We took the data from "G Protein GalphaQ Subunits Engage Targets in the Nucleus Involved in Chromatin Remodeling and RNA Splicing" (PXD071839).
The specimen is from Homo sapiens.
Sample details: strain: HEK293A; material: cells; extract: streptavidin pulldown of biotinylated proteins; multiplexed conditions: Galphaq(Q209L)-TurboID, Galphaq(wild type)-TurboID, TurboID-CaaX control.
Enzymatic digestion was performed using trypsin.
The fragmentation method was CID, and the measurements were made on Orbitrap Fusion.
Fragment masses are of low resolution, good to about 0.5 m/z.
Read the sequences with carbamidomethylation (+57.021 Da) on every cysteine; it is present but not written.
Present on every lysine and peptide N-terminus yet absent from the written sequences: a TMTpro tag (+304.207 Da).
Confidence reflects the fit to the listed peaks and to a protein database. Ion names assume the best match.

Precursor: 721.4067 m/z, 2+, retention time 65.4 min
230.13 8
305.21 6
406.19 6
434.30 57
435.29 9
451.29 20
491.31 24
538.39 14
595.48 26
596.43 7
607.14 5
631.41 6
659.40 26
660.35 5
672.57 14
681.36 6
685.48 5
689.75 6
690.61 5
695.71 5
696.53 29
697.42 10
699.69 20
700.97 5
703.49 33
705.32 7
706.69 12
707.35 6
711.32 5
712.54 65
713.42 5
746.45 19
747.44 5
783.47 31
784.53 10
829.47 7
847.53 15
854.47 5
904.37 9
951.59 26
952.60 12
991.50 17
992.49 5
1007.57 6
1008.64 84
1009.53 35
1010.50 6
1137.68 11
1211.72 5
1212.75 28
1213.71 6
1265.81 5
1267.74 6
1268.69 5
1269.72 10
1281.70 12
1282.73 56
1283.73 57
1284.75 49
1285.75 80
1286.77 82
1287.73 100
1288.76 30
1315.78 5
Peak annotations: y1 451.29 | y2 538.39 | y3 595.48 | y4 696.53 | y5 783.47 | y6 854.47 | y7 951.59 | y8 1008.64 | b1 434.30 | b2 491.31 | b4 659.40 | b5 746.45 | b6 847.53 | b7 904.37 | b8 991.50 | b6-H2O 829.47 | a1 406.19 | a4 631.41 | precursor-H2O^2 712.54 | b1 iso1 435.29 | y3 iso1 596.43 | b4 iso1 660.35 | y4 iso1 697.42 | b5 iso1 747.44 | y5 iso1 784.53 | y7 iso1 952.60 | b8 iso1 992.49 | y8 iso1 1009.53
Best candidate: EGPASTGSK (confidence 0.99)
Modifications: only the fixed ones; Chemical formula: C49[13C]14H106N12[15N]4O21; Calculated mass: 1440.8070 Da; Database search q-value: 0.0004; Source protein: Protein FAM171A1 (FAM171A1, Q5VUB5); Organism: Homo sapiens; Precursor neutral mass: 1440.799 Da; Residues the ladder does not order: none